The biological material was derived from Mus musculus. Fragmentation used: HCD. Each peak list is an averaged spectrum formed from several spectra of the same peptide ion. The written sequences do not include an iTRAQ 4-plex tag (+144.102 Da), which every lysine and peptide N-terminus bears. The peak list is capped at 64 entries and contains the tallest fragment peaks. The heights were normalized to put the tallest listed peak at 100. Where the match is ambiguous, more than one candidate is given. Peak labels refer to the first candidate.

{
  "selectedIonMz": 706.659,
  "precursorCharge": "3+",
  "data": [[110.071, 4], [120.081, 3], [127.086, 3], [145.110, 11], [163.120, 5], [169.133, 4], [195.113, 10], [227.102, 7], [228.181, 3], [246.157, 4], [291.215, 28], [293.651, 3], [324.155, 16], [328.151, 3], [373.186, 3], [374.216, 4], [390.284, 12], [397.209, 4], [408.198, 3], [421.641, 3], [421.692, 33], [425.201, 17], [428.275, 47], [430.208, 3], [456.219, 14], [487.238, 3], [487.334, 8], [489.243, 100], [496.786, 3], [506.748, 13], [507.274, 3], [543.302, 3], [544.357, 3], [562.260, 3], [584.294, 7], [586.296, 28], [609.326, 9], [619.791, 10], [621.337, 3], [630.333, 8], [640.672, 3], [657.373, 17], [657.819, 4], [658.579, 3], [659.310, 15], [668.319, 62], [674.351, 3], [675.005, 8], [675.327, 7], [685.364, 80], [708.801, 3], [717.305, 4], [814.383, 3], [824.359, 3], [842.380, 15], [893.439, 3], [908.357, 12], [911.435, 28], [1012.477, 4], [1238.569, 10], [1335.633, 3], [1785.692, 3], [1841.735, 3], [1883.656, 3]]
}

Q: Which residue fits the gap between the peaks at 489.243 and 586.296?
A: Gap: 97.053 | Match: proline (P) | Residue mass: 97.053

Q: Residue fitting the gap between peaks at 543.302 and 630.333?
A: Gap 87.031: serine (S), residue mass 87.032.

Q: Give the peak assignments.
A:
mz,ion
489.24,b(3)+
685.36,b(5)+
428.28,y(2)+
911.44,y(7)-H3PO4+
586.30,b(4)+
291.22,y(1)+
425.20,int. PPET
657.37,a(5)+
324.16,int. PPE
456.22,y(7)-H3PO4++
506.75,y(8)-H3PO4++
145.11,cleaved tag
619.79,y(10)-H3PO4++
195.11,int. PP
1238.57,y(10)-H3PO4+
630.33,y(4)+
227.10,int. PE
110.07,imm(H)
374.22,b(2)+
717.31,y(11)++
246.16,b(1)+
1012.48,y(8)-H3PO4+
708.80,y(11)-NH3++
1335.63,y(11)-H3PO4+
814.38,y(6)-H3PO4+
373.19,y(5)++
328.15,int. PET
543.30,y(3)+

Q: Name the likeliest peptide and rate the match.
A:
#1 TQDPVPPETPS(ph)DSDHK (high)